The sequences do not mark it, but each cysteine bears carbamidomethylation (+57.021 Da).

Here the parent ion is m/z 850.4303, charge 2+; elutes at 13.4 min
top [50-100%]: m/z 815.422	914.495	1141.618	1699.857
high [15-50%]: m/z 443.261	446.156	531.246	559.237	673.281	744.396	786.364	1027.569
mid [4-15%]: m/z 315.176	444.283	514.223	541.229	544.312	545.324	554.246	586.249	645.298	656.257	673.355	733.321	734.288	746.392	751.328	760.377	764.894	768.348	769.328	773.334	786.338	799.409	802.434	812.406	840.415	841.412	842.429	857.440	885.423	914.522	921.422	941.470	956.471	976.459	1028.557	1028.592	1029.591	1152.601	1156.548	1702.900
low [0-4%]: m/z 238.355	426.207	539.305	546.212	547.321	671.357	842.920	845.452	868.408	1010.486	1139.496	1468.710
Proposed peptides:
#1 SQDDINIVAAETPAAGK, probability 0.99
Molecular formula: C71H118N20O28
Bond coverage: 9 of 16
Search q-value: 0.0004
Residues whose order the peaks leave open: S1-D4, P13-K17
Peak identities: 443.261: y5, 544.312: y6, 673.355: y7, 744.396: y8, 815.422: y9, 914.495: y10, 1027.569: y11, 1141.618: y12, 446.156: b4, 559.237: b5, 673.281: b6, 786.364: b7, 885.423: b8, 956.471: b9, 1156.548: b11, 541.229: b5-H2O, 656.257: b6-NH3, 768.348: b7-H2O, 769.328: b7-NH3, 868.408: b8-NH3, 1010.486: b10-NH3, 531.246: a5, 857.440: a8, 841.412: precursor-H2O 2+, 1699.857: precursor

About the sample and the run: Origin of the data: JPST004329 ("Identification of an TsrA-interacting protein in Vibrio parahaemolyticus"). Sample conditions: organism: Vibrio parahaemolyticus; strain: RIMD2210633. Protease used: trypsin.